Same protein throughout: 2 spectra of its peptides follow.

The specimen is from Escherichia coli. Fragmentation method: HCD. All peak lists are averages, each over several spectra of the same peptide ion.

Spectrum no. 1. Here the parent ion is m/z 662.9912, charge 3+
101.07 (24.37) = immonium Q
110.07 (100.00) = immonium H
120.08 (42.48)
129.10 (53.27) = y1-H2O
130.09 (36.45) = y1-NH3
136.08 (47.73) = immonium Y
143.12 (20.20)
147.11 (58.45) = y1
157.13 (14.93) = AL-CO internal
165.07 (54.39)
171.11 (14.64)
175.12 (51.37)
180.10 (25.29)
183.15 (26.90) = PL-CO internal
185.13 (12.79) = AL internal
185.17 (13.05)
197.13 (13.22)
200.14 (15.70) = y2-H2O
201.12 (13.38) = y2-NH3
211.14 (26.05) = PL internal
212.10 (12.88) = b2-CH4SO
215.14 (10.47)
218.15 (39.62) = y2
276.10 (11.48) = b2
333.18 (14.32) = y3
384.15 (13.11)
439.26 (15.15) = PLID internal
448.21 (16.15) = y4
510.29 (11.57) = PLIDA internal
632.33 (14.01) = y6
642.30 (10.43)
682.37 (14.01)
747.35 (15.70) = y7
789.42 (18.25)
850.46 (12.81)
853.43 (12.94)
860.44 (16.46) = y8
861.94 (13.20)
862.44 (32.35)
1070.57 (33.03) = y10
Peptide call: M[Oxidation]QGGYNIHPLIDALDDAK
Confidence in the match: 99%
Next best: none in contention

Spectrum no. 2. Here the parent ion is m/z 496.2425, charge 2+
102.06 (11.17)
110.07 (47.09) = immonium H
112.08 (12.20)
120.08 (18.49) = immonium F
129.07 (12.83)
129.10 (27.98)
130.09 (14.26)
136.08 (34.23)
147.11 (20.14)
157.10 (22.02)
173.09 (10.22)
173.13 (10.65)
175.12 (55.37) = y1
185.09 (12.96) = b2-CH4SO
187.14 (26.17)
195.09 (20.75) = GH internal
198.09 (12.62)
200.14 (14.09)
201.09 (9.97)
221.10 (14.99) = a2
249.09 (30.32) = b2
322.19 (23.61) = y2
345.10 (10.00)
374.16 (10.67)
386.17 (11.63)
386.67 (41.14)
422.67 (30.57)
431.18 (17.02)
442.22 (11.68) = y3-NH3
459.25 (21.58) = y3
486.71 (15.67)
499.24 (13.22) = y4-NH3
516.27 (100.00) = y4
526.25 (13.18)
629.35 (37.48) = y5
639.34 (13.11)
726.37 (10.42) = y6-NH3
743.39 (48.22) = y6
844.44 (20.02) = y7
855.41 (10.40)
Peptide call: M[Oxidation]TNIGHFR
Confidence in the match: 99%
Next best: none in contention

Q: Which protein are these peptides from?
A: Aconitate hydratase B (acnB, P36683).

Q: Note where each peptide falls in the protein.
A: MQGGYNIHPLIDALDDAK (93-110), MTNIGHFR (711-718).

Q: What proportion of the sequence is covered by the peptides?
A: 26 of 865 residues, which is 3%.